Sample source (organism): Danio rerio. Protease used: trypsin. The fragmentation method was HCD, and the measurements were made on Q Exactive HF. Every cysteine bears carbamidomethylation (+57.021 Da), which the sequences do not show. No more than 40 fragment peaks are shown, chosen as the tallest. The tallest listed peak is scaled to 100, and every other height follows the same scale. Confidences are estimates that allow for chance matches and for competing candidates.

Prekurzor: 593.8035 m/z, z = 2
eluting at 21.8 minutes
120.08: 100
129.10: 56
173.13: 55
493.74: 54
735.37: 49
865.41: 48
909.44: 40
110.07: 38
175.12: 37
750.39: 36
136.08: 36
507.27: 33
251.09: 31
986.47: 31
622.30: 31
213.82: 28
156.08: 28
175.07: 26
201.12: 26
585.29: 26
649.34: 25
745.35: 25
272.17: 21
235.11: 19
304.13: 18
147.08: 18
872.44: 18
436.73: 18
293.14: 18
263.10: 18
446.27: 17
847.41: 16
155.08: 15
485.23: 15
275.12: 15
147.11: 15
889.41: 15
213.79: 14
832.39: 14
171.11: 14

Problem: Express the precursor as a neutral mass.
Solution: From (m/z − 1.00728) × 2 we get 1185.592 Da.

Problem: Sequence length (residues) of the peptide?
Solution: Residue count: 10.

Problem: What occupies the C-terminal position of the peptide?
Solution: Residue: arginine (R).

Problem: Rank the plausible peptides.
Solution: SINHLDGFQR
Estimated probability: 99%
Alternative assignments: none

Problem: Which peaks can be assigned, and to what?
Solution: y1 (175.12) | y4 (507.27) | y5 (622.30) | y6 (735.37) | y7 (872.44) | y7^2 (436.73) | y8 (986.47) | y8^2 (493.74) | b2 (201.12) | y8-NH3^2 (485.23) | a2 (173.13) | parent-NH3^2 (585.29) | immonium H (110.07) | immonium F (120.08)

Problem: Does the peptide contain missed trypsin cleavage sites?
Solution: Missed cleavages: none.

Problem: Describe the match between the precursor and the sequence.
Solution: We calculate m/z 593.8018, so the error is +2.8 ppm.

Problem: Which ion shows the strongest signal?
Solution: m/z 120.08 = immonium F; the immonium ion of phenylalanine.